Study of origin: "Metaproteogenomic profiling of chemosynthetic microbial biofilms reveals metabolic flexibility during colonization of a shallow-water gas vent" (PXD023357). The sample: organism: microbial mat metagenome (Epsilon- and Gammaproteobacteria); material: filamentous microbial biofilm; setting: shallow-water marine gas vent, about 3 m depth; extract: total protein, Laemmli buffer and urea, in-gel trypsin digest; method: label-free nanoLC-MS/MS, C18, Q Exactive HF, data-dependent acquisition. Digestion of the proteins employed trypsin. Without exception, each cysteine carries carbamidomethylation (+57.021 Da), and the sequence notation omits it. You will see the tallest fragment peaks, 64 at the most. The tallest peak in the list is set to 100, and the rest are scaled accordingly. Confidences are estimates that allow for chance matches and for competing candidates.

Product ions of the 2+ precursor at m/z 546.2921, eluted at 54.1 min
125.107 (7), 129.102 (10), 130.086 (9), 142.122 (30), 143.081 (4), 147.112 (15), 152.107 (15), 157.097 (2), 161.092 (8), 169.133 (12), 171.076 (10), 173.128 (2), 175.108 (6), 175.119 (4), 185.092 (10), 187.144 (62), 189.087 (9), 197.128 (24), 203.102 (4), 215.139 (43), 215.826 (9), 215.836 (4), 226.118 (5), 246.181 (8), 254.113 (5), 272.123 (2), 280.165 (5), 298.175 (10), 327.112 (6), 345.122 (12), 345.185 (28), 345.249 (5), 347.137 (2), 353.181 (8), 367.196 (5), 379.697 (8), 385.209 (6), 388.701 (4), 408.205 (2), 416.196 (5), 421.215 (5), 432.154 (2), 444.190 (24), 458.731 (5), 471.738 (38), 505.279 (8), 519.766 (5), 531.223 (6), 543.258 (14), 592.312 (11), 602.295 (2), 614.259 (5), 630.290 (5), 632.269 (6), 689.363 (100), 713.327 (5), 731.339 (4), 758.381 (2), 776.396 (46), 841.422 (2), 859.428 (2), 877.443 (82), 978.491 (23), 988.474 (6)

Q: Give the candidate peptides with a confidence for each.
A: LTTSPSCVVK
Estimated confidence: very high, 99%

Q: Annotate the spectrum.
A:
y1	147.112
y2	246.181
y3	345.249
y4	505.279
y5	592.312
y6	689.363
y6^2	345.185
y7	776.396
y7^2	388.701
y8	877.443
y9	978.491
b2	215.139
y1-18	129.102
y1-17	130.086
y7-18	758.381
y7-18^2	379.697
y8-18	859.428
b2-18	197.128
b3-18	298.175
b4-18	385.209
a2	187.144
SP-28 internal	157.097
TS-28 internal	161.092
TS-18 internal	171.076
TT-28 internal	175.108
SP internal	185.092
TS internal	189.087
TT internal	203.102
SPS-18 internal	254.113
SPS internal	272.123
PSC-18 internal	327.112
PSC internal	345.122
SCV internal	347.137
SPSC internal	432.154
PSCV internal	444.190
PSCVV internal	543.258

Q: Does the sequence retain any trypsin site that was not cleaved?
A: None present.

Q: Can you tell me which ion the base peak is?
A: The peak at m/z 689.363 comes from y6, that is, the last 6 residues (PSCVVK), charge 1+.

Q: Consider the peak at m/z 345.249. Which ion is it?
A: At m/z 345.249: y3, corresponding to the last 3 residues (VVK), charge 1+.